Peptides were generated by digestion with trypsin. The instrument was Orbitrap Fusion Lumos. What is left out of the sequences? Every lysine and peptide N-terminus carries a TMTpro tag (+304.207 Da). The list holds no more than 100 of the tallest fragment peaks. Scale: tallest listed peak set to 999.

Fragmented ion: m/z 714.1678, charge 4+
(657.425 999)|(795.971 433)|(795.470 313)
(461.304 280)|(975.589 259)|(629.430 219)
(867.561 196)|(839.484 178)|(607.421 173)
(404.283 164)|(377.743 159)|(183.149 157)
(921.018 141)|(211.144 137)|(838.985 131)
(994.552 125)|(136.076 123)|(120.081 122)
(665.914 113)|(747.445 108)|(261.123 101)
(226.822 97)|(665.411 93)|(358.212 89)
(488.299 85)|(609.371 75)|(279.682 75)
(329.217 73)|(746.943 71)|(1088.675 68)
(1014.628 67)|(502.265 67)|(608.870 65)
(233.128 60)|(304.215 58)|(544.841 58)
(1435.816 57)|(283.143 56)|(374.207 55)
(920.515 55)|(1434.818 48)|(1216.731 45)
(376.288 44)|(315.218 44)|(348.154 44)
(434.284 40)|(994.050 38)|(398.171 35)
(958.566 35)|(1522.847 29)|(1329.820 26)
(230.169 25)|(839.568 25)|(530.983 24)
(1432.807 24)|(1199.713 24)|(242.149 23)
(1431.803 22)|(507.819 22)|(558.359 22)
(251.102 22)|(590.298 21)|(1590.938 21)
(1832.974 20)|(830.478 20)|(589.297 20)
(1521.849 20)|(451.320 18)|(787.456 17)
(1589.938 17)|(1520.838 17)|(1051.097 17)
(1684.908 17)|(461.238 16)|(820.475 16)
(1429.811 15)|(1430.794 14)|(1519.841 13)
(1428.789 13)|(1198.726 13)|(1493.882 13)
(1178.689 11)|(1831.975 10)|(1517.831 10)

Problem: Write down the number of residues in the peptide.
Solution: Peptide length = 20 residues.

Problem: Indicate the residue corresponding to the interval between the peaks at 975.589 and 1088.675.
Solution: Delta = 113.086; match: leucine or isoleucine (L/I) (residue mass 113.084).

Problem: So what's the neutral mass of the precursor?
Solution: Multiplying (m/z − 1.00728) by 4 gives a neutral mass of 2852.642 Da.

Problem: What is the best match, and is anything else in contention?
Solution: VGPVPIFYSPYLQLPVGDKR [firm, 99%]

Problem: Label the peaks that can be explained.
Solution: [(607.42, "y2"), (304.22, "y2(2+)"), (975.59, "y6"), (488.30, "y6(2+)"), (1088.68, "y7"), (544.84, "y7(2+)"), (1216.73, "y8"), (608.87, "y8(2+)"), (1329.82, "y9"), (665.41, "y9(2+)"), (746.94, "y10(2+)"), (1589.94, "y11"), (795.47, "y11(2+)"), (838.99, "y12(2+)"), (920.52, "y13(2+)"), (994.05, "y14(2+)"), (404.28, "b1"), (461.30, "b2"), (558.36, "b3"), (657.43, "b4"), (867.56, "b6"), (1014.63, "b7"), (958.57, "y6-NH3"), (1198.73, "y8-H2O"), (1199.71, "y8-NH3"), (830.48, "y12-NH3(2+)"), (376.29, "a1"), (629.43, "a4"), (839.57, "a6"), (183.15, "internal PI-CO"), (211.14, "internal PI"), (233.13, "internal PY-CO"), (242.15, "internal LQ"), (251.10, "internal YS"), (261.12, "internal PY"), (348.15, "internal YSP"), (358.21, "internal PIF"), (374.21, "internal PYL"), (398.17, "internal FYS"), (461.24, "internal SPYL"), (502.27, "internal PYLQ"), (120.08, "F immonium"), (136.08, "Y immonium"), (609.37, "y8(2+)+i"), (665.91, "y9(2+)+i"), (747.45, "y10(2+)+i"), (795.97, "y11(2+)+i"), (839.48, "y12(2+)+i"), (1590.94, "y11+i")]

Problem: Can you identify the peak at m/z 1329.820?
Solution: m/z 1329.820 = y9; the last 9 residues (LQLPVGDKR), charge 1+.

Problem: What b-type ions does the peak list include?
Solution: b1, b2, b3, b4, b6 and b7.

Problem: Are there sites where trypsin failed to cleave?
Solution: The enzyme failed to cut after K19, giving a count of 1.

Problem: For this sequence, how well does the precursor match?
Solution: The calculated value is m/z 714.1685, and the resulting error is -1.0 ppm.